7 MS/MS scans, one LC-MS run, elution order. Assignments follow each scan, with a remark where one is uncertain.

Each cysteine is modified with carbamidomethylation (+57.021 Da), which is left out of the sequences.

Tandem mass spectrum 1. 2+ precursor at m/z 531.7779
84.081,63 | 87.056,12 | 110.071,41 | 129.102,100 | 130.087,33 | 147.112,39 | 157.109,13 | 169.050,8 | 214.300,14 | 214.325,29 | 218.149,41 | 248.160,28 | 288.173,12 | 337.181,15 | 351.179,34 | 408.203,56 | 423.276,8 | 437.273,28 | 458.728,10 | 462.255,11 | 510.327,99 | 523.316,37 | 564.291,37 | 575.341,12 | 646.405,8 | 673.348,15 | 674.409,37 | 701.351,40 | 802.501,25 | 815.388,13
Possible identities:
1. RPFYHNTK, probability 0.70
Explained peaks:
- y1, 147.112
- y2, 248.160
- b4, 564.291
- b5, 701.351
- b5^2, 351.179
- b6, 815.388
- b6^2, 408.203
- b7^2, 458.728
- y1-18, 129.102
- y1-17, 130.087
- imm. K-17, 84.081
- imm. N, 87.056
- imm. H, 110.071

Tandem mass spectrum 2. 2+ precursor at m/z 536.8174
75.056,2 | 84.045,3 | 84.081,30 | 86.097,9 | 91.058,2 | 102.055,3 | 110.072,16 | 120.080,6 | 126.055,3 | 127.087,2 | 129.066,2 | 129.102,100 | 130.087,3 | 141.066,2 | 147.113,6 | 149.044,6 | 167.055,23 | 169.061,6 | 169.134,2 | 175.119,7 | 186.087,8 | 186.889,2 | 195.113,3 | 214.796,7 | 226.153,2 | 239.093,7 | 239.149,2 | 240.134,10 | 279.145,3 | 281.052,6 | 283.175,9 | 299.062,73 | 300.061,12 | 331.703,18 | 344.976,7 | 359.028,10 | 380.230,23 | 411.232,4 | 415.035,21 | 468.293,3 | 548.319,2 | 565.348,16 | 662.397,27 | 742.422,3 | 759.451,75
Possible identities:
1. GQKPPPPPVR, probability 0.90
Theoretical neutral mass: 1071.6189 Da
Stretches of unproven order: G1-Q2, P7-V9
Explained peaks:
- y1, 175.119
- y4, 468.293
- y5, 565.348
- y5^2, 283.175
- y6, 662.397
- y6^2, 331.703
- y7, 759.451
- y7^2, 380.230
- b2, 186.087
- b4, 411.232
- y5-17, 548.319
- y7-17, 742.422
- b2-17, 169.061
- imm. Q-17, 84.045
- imm. K-17, 84.081

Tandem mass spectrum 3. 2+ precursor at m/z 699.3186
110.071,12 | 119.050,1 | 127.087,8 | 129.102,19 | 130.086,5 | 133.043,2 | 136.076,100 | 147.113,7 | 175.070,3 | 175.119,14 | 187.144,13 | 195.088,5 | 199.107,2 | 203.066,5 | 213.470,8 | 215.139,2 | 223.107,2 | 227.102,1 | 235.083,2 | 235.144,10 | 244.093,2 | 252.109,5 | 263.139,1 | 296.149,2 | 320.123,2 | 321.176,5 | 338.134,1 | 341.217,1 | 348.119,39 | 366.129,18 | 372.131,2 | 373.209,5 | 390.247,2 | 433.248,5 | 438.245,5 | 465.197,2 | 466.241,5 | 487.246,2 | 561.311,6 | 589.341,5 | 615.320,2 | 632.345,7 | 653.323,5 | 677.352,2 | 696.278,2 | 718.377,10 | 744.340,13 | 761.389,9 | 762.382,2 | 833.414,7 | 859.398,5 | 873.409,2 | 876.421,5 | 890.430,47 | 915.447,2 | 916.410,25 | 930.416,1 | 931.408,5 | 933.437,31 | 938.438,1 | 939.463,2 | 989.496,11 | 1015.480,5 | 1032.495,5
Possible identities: unidentified

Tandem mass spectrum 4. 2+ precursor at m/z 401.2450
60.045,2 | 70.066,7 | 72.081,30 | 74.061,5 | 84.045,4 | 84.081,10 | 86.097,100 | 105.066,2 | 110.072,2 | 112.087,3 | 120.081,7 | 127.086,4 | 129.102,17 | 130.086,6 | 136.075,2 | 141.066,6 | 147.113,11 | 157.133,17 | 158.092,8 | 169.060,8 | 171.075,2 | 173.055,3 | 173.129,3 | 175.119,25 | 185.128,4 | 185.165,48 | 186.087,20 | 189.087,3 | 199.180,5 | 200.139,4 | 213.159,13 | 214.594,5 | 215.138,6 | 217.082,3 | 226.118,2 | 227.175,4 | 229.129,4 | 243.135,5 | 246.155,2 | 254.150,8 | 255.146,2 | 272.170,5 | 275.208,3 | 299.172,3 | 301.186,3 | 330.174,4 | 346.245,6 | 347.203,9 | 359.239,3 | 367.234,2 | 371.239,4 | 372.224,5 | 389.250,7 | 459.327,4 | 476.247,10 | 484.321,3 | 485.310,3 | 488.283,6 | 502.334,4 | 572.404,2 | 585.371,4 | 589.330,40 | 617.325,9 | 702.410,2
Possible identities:
1. VILETAR, probability 0.95
Theoretical neutral mass: 800.4756 Da
Stretches of unproven order: none
Explained peaks:
- y1, 175.119
- y2, 246.155
- y3, 347.203
- y4, 476.247
- y5, 589.330
- y6, 702.410
- b2, 213.159
- y1-17, 158.092
- y2-17, 229.129
- y3-17, 330.174
- a2, 185.165
- int. IL-28, 199.180
- int. LE-28, 215.138
- int. IL, 227.175
- int. LE, 243.135
- imm. V, 72.081
- imm. T, 74.061
- imm. E-18, 84.045
- imm. L/I, 86.097
- imm. R-17, 112.087

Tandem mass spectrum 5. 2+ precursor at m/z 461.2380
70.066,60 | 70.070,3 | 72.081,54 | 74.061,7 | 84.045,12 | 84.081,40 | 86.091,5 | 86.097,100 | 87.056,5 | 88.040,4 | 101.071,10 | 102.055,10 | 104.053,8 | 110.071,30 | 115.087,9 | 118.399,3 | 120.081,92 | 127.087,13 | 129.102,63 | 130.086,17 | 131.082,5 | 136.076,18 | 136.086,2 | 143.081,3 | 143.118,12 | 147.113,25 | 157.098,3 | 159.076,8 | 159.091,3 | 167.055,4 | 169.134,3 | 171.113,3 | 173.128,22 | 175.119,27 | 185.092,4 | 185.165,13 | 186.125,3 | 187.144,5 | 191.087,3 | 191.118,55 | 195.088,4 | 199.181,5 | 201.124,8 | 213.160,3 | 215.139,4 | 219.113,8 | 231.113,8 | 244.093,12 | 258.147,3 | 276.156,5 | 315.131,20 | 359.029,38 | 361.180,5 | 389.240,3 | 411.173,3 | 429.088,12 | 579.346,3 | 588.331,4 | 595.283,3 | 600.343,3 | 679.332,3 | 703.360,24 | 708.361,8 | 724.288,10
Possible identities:
1. AFDQALEK, probability 0.65
Explained peaks:
- y1, 147.113
- y2, 276.156
- y3, 389.240
- y5, 588.331
- y6, 703.360
- b2, 219.113
- y1-18, 129.102
- y1-17, 130.086
- y2-18, 258.147
- a2, 191.118
- int. DQA, 315.131
- imm. E-18, 84.045
- imm. K-17, 84.081
- imm. L/I, 86.097
- imm. D, 88.040
- imm. Q, 101.071
- imm. E, 102.055
- imm. F, 120.081

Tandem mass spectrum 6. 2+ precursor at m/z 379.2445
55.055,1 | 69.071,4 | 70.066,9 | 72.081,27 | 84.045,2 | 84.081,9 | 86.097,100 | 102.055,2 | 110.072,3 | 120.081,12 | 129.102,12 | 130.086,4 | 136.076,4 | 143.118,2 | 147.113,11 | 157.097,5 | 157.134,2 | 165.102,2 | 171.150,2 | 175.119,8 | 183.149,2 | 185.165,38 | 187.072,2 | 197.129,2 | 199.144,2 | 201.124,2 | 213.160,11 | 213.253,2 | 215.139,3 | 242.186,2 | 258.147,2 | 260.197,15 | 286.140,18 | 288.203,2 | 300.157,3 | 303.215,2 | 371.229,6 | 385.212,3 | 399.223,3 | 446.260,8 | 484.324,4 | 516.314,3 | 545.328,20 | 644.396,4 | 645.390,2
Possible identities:
1. IVVGEIK, probability 0.85
Theoretical neutral mass: 756.4745 Da
Stretches of unproven order: G4-E5
Explained peaks:
- y1, 147.113
- y2, 260.197
- y4, 446.260
- y5, 545.328
- y6, 644.396
- b2, 213.160
- y1-18, 129.102
- y1-17, 130.086
- y2-18, 242.186
- y3-18, 371.229
- a2, 185.165
- int. VG, 157.097
- int. VV-28, 171.150
- int. GE, 187.072
- int. VV, 199.144
- int. VGE, 286.140
- int. GEI, 300.157
- int. VGEI, 399.223
- imm. V, 72.081
- imm. E-18, 84.045
- imm. K-17, 84.081
- imm. L/I, 86.097
- imm. E, 102.055

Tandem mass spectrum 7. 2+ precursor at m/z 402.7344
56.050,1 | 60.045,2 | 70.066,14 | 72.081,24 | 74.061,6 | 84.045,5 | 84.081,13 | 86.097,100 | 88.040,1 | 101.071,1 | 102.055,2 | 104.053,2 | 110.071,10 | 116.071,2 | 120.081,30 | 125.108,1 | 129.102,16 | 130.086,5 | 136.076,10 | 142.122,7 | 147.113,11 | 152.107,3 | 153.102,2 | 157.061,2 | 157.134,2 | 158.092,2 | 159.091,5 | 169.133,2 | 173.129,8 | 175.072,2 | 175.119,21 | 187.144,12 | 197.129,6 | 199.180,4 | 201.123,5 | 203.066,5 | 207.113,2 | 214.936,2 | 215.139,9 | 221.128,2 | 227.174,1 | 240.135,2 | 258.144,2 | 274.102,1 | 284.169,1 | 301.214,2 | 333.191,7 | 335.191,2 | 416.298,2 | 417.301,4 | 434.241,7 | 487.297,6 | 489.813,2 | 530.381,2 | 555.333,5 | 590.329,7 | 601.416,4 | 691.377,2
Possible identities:
1. LTGVTWK, probability 0.70
Explained peaks:
- y1, 147.113
- y2, 333.191
- y3, 434.241
- y5, 590.329
- y6, 691.377
- b2, 215.139
- y1-18, 129.102
- y1-17, 130.086
- b2-18, 197.129
- a2, 187.144
- int. VT-28, 173.129
- int. VT, 201.123
- int. TGV-18, 240.135
- int. TGV, 258.144
- imm. V, 72.081
- imm. T, 74.061
- imm. K-17, 84.081
- imm. L/I, 86.097
- imm. W, 159.091

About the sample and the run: The sample material stems from Dreissena polymorpha. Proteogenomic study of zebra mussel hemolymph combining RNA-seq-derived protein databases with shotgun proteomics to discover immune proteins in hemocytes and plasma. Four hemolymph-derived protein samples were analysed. The enzyme used for digestion was trypsin. The spectra were recorded on Q Exactive.